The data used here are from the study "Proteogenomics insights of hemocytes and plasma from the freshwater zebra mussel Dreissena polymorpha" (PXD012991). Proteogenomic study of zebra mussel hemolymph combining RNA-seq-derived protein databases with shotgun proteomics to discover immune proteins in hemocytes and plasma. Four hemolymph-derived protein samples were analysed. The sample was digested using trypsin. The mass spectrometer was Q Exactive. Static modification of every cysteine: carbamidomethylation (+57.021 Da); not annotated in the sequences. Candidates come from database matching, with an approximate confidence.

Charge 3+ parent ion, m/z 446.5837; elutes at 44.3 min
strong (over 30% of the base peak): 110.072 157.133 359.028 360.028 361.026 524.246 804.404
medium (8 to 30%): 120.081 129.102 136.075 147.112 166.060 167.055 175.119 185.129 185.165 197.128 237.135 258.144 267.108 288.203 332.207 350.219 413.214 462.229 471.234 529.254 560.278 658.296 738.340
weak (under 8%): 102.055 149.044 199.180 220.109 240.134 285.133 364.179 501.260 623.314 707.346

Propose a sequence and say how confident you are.
1. AILVHPFFHEK	0.99

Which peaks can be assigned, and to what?
y1 at 147.11 | y3 at 413.21 | y4 at 560.28 | y5 at 707.35 | y6 at 804.40 | y7(2+) at 471.23 | b2 at 185.13 | y1-18 at 129.10 | y2-18 at 258.14 | y7-18(2+) at 462.23 | a2 at 157.13 | internal-VH at 237.14 | internal-HE at 267.11 | internal-FH at 285.13 | internal-LVH at 350.22 | internal-HPFF at 529.25 | internal-PFFHE at 658.30 | imm(E) at 102.06 | imm(H) at 110.07 | imm(F) at 120.08

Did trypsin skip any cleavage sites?
Zero.

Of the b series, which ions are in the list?
b2.

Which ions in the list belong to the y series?
y1, y3, y4, y5, y6 and y7.